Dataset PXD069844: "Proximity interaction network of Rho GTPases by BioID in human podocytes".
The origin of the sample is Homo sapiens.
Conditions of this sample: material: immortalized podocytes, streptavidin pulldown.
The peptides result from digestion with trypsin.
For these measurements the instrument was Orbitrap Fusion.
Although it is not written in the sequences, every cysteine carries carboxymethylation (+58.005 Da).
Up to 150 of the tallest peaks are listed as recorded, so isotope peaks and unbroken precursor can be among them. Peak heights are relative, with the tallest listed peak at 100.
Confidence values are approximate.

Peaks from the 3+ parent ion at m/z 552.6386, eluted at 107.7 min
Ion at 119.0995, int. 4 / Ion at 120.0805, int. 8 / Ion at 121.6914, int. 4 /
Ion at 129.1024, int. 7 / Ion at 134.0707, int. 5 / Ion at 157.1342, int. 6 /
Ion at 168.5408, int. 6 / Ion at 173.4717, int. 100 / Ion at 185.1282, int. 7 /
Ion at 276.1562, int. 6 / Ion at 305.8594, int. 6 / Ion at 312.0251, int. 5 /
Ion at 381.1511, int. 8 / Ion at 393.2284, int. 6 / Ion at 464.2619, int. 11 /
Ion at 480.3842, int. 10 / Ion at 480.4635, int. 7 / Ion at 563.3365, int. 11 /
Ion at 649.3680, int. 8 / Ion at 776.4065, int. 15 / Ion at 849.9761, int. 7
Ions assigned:
120.0805	F immonium
129.1024	y1-H2O
276.1562	y2
393.2284	b4
464.2619	b5
563.3365	b6
Interpretation: AAHIAVLDSEIFLEK (leaning, 65%) or AAHIAVLDSELFLEK (doubtful, 25%)